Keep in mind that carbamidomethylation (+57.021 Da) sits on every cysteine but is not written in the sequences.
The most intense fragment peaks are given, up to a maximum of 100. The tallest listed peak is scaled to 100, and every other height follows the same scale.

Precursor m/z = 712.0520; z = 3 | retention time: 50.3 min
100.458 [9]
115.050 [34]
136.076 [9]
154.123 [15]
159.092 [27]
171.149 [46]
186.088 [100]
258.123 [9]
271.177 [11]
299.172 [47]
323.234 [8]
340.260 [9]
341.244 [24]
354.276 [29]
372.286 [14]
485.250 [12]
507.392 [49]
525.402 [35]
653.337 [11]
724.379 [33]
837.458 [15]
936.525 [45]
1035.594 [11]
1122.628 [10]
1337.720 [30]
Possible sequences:
- [Carbamyl]-AALWALQGGTSVVIANGTHPK, probability 85%
Modifications: carbamylation on the N-terminus | Elemental formula: C95H152N28O28 | Theoretical neutral mass: 2133.1331 Da | Error: +0.5 ppm | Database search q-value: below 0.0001 | Taxon: Mus musculus | Order not fixed by the main ion series: A5-Q7, G8-T10, N16-K21
Peak annotations: 653.337 -> y6+, 724.379 -> y7+, 837.458 -> y8+, 936.525 -> y9+, 1035.594 -> y10+, 1122.628 -> y11+, 1337.720 -> y14+, 115.050 -> b1+, 186.088 -> b2+, 299.172 -> b3+, 485.250 -> b4+, 271.177 -> a3+, 258.123 -> internal-WA, 159.092 -> Imm-W

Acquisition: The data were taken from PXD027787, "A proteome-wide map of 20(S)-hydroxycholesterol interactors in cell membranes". The analysed material came from Mus musculus. Sample details: strain: NIH3T3; material: cell lysate; extract: biotinylated 20(S)-hydroxycholesterol probe pulldown. Proteins were cut into peptides with trypsin. Peptide fragmentation: HCD.